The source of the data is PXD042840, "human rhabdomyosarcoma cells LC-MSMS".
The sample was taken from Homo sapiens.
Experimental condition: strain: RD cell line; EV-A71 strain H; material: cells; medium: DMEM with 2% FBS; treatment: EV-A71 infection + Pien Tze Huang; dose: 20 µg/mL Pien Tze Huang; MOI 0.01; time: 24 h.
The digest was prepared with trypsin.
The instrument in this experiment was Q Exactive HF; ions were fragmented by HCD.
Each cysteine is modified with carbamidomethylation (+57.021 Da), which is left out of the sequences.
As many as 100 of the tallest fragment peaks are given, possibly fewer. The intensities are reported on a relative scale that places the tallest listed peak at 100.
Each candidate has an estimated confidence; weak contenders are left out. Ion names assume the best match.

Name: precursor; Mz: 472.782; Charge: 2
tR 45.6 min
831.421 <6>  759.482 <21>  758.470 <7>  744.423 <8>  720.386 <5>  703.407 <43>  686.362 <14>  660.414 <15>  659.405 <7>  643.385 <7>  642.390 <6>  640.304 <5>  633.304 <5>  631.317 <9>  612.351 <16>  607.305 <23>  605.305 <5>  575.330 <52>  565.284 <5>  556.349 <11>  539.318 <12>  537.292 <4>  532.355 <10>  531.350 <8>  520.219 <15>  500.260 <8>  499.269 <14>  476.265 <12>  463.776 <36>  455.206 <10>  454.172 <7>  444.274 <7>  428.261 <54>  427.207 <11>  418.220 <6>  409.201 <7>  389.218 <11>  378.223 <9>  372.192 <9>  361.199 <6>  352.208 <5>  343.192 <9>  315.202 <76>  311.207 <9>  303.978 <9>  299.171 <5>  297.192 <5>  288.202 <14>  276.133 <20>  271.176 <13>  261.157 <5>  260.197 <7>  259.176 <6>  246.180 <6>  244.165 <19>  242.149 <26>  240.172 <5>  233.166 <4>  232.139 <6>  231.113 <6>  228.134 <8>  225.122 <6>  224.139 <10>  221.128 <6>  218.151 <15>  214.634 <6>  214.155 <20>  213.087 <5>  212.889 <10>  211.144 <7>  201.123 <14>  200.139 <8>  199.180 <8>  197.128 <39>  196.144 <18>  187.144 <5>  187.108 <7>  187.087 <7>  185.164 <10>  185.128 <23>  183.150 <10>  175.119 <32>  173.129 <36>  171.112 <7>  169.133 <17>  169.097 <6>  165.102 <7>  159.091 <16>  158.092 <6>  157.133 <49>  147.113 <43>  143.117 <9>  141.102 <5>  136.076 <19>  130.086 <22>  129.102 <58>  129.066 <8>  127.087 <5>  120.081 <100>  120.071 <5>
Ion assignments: F immonium = 120.08, y3 = 315.20, y1-H2O = 129.10, y1 = 147.11, y6 = 703.41, precursor-H2O++ = 463.78, b2 = 242.15, y1-NH3 = 130.09, a2 = 214.16, b5-H2O = 612.35, y2 = 218.15, y2-NH3 = 201.12, b4-H2O = 499.27, y5-NH3 = 539.32, b3 = 389.22, y5 = 556.35, b2-H2O = 224.14, b3-NH3 = 372.19, b4-NH3 = 500.26, y2-H2O = 200.14, b2-NH3 = 225.12, y3-H2O = 297.19, y6++ = 352.21
Peptide call: QLFQLPAK
Estimated confidence: high, 99%
Next best: n/a
Modified residues: none | Calculated mass: 943.5491 Da | Share of listed intensity explained: 38% | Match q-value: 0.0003 | Organism: Homo sapiens | Measured neutral mass: 943.549 Da